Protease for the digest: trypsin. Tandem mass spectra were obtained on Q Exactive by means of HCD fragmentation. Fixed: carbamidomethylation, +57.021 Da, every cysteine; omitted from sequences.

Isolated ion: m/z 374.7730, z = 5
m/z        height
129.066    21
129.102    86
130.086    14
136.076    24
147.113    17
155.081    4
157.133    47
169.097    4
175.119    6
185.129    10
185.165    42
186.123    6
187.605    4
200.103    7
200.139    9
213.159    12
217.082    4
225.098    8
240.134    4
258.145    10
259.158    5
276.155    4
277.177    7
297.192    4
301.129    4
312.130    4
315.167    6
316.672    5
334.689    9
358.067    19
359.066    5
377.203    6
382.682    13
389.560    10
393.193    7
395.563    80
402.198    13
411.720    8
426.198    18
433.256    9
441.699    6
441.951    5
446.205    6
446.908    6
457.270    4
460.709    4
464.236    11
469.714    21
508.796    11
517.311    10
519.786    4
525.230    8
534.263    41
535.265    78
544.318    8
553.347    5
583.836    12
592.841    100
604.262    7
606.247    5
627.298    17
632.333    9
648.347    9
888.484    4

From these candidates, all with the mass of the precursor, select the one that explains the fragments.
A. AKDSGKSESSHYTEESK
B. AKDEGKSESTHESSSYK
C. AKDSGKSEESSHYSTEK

(C)
Matched fragment ions of the b and y series: 4 for A, 4 for B and 11 for C.

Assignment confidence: fairly high, 90%
Fragment matches:
129.102,y1-H2O
136.076,imm Y
469.714,y8^2+
426.198,y7^2+
147.113,y1
627.298,y5
130.086,y1-NH3
402.198,b4
382.682,y6^2+
464.236,y4
258.145,y2-H2O
200.139,b2
525.230,y9-H2O^2+
393.193,b8-H2O^2+
315.167,b3
377.203,y3
276.155,y2
312.130,int(SSH)
460.709,y8-H2O^2+